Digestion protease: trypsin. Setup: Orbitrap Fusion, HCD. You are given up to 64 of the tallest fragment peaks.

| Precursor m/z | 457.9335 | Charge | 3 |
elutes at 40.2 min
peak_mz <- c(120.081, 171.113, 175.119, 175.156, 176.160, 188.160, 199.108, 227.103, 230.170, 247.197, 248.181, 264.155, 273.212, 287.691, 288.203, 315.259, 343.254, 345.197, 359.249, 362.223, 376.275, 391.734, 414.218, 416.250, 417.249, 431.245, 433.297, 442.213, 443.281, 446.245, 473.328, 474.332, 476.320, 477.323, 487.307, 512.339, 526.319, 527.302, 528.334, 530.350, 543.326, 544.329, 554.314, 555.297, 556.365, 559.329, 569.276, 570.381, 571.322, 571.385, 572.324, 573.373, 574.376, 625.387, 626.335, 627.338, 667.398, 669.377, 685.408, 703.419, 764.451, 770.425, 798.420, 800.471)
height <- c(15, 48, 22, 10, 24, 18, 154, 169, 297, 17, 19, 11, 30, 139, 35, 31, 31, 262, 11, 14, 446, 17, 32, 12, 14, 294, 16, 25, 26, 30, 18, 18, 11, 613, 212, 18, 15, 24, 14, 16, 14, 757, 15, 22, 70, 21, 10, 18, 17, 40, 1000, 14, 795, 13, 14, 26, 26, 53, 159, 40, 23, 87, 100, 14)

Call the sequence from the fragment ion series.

Charge 3+ and m/z 457.9335 put the neutral mass of the precursor at 1370.779 Da.

Start at 19.018 (water plus a proton) and follow the y series from the C-terminus:
y1 376.275: +357.257 = K(+229.16)
y2 477.323: +101.048 = T
y3 574.376: +97.053 = P
y4 703.419: +129.043 = E
y5 800.471: +97.052 = P
The whole peptide (MH+) lies 571.31 above the last y ion, matching residues not identified by this step

Take a proton (1.007) as the start and read the b series from the N-terminus:
b1 345.197: +344.190 = D with the terminal +229.16
b3 572.324: +227.127 = possibly A + R, or L/I + N, or Q + V (order not shown)
b4 669.377: +97.053 = P
b5 798.420: +129.043 = E
Beyond the last b ion, up to the whole peptide (MH+, less water): 555.36 = residues not identified by this step

The steps fix [+229.1629]-D(227.127 Da)PEPTK[+229.1629], where a mass stands for residues that they leave open.

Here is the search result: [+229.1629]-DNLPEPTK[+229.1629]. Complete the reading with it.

227.127 = NL (calculated 227.127)
Its calculated mass is 1370.781 Da, and the precursor gives 1370.779.

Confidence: firm
Peak identities: 171.113 int(PT-CO), 199.108 int(PT), 227.103 int(PE), 230.170 cleaved tag, 287.691 y3++, 345.197 b1, 359.249 y1-NH3, 376.275 y1, 391.734 y5-H2O++, 431.245 a2, 442.213 b2-NH3, 477.323 y2, 544.329 a3, 554.314 b3-H2O, 555.297 b3-NH3, 556.365 y3-H2O, 572.324 b3, 574.376 y3, 669.377 b4, 685.408 y4-H2O, 703.419 y4, 770.425 a5, 798.420 b5, 800.471 y5